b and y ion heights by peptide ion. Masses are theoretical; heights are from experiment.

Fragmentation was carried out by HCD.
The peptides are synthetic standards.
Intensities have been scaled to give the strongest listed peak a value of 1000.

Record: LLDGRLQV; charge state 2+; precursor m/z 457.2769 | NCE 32
-----
[118.086, 40] (y1)
[227.175, 80] (b2)
[246.145, 10] (y2)
[342.202, 10] (b3)
[555.325, 30] (b5)
[572.352, 250] (y5)
[687.378, 1000] (y6)
[796.468, 20] (b7)
[800.462, 310] (y7)
-----

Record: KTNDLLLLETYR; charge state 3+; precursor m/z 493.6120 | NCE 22
-----
[175.119, 40] (y1)
[284.640, 20] (y4²⁺)
[286.656, 30] (b5²⁺)
[338.182, 80] (y2)
[341.182, 240] (y5²⁺)
[343.198, 80] (b6²⁺)
[397.724, 130] (y6²⁺)
[399.740, 120] (b7²⁺)
[439.230, 360] (y3)
[454.266, 10] (y7²⁺)
[456.282, 50] (b8²⁺)
[459.220, 70] (b4)
[520.803, 10] (b9²⁺)
[568.273, 1000] (y4)
[572.304, 360] (b5)
[681.357, 760] (y5)
[685.388, 890] (b6)
[794.441, 260] (y6)
[798.472, 700] (b7)
[907.525, 20] (y7)
[911.556, 70] (b8)
-----

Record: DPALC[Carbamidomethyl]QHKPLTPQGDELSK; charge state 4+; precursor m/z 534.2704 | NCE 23
-----
[213.087, 91] (b2)
[284.124, 182] (b3)
[421.217, 182] (b11³⁺)
[437.219, 1000] (y8²⁺)
[453.568, 182] (b12³⁺)
[496.254, 364] (b13³⁺)
[515.261, 182] (b14³⁺)
[617.652, 273] (y16³⁺)
[631.322, 636] (b11²⁺)
[641.332, 545] (y17³⁺)
[648.320, 818] (y6)
[776.378, 91] (y7)
[873.431, 182] (y8)
-----

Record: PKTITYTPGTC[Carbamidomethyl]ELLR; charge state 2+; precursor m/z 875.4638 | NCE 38
-----
[175.119, 290] (y1)
[226.155, 650] (b2)
[327.203, 380] (b3)
[401.287, 100] (y3)
[440.287, 70] (b4)
[530.330, 50] (y4)
[541.334, 40] (b5)
[690.360, 40] (y5)
[848.429, 50] (y7)
[945.482, 1000] (y8)
[1046.530, 310] (y9)
[1209.593, 440] (y10)
[1310.641, 640] (y11)
[1423.725, 240] (y12)
[1524.773, 320] (y13)
-----

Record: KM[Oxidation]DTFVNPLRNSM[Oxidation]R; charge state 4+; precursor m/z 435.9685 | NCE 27
-----
[175.119, 40] (y1)
[297.161, 150] (y7³⁺)
[335.175, 10] (y8³⁺)
[340.169, 20] (y5²⁺)
[391.165, 30] (b3)
[396.711, 50] (y6²⁺)
[445.237, 1000] (y7²⁺)
[492.212, 160] (b4)
[502.259, 850] (y8²⁺)
[551.793, 240] (y9²⁺)
[625.327, 20] (y10²⁺)
[639.281, 640] (b5)
[738.349, 130] (b6)
[852.392, 20] (b7)
-----

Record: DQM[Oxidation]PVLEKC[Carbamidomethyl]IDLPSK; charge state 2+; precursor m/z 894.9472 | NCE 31
-----
[147.113, 100] (y1)
[234.145, 130] (y2)
[244.093, 630] (b2)
[331.198, 1000] (y3)
[391.128, 410] (b3)
[444.282, 490] (y4)
[488.181, 20] (b4)
[559.309, 80] (y5)
[587.249, 80] (b5)
[601.826, 30] (y10²⁺)
[651.360, 20] (y11²⁺)
[672.393, 40] (y6)
[699.887, 280] (y12²⁺)
[773.404, 120] (y13²⁺)
[832.423, 120] (y7)
[837.434, 30] (y14²⁺)
[957.471, 20] (b8)
[960.518, 160] (y8)
[1089.561, 180] (y9)
[1117.502, 20] (b9)
[1202.645, 210] (y10)
[1301.713, 40] (y11)
[1345.613, 90] (b11)
[1398.766, 400] (y12)
[1458.697, 30] (b12)
-----

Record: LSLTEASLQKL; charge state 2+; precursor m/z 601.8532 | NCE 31
-----
[132.102, 90] (y1)
[201.123, 580] (b2)
[260.197, 410] (y2)
[388.255, 150] (y3)
[415.255, 80] (b4)
[501.340, 100] (y4)
[588.372, 320] (y5)
[659.409, 340] (y6)
[788.451, 550] (y7)
[889.499, 1000] (y8)
[1002.583, 480] (y9)
[1071.604, 100] (b10)
[1089.615, 540] (y10)
-----

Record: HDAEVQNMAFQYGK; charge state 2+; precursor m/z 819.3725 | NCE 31
-----
[147.113, 360] (y1)
[204.134, 410] (y2)
[253.093, 1000] (b2)
[324.130, 200] (b3)
[367.198, 670] (y3)
[397.675, 40] (b7²⁺)
[453.173, 450] (b4)
[463.195, 110] (b8²⁺)
[495.256, 180] (y4)
[498.714, 60] (b9²⁺)
[552.241, 320] (b5)
[642.325, 330] (y5)
[680.300, 120] (b6)
[713.362, 260] (y6)
[794.343, 280] (b7)
[844.402, 70] (y7)
[925.383, 250] (b8)
[958.445, 210] (y8)
[996.420, 510] (b9)
[1086.504, 340] (y9)
[1143.489, 240] (b10)
[1185.572, 190] (y10)
[1271.547, 220] (b11)
[1314.615, 60] (y11)
[1385.652, 230] (y12)
[1491.632, 50] (b13)
[1500.679, 150] (y13)
-----

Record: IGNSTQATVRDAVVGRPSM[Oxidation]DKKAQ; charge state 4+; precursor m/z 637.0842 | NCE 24
-----
[147.076, 154] (y1)
[171.113, 154] (b2)
[285.156, 77] (b3)
[616.824, 154] (y11²⁺)
[625.335, 154] (y17³⁺)
[649.014, 154] (y18³⁺)
[666.359, 77] (y12²⁺)
[691.701, 385] (y19³⁺)
[725.383, 539] (y20³⁺)
[754.394, 385] (y21³⁺)
[792.408, 385] (y22³⁺)
[811.415, 1000] (y23³⁺)
-----

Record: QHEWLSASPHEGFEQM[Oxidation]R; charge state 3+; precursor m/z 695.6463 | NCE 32
-----
[175.119, 161] (y1)
[266.125, 371] (b2)
[322.154, 48] (y2)
[395.167, 290] (b3)
[450.213, 161] (y3)
[525.227, 419] (y8²⁺)
[573.753, 1000] (y9²⁺)
[579.255, 194] (y4)
[581.247, 32] (b4)
[617.269, 177] (y10²⁺)
[652.788, 129] (y11²⁺)
[694.331, 48] (b5)
[696.304, 952] (y12²⁺)
[726.324, 97] (y5)
[752.846, 355] (y13²⁺)
[753.842, 129] (b13²⁺)
[783.345, 645] (y6)
[818.363, 48] (b14²⁺)
[845.886, 355] (y14²⁺)
[910.407, 387] (y15²⁺)
[912.388, 613] (y7)
[1049.447, 161] (y8)
[1146.500, 306] (y9)
[1233.532, 81] (y10)
[1391.601, 81] (y12)
-----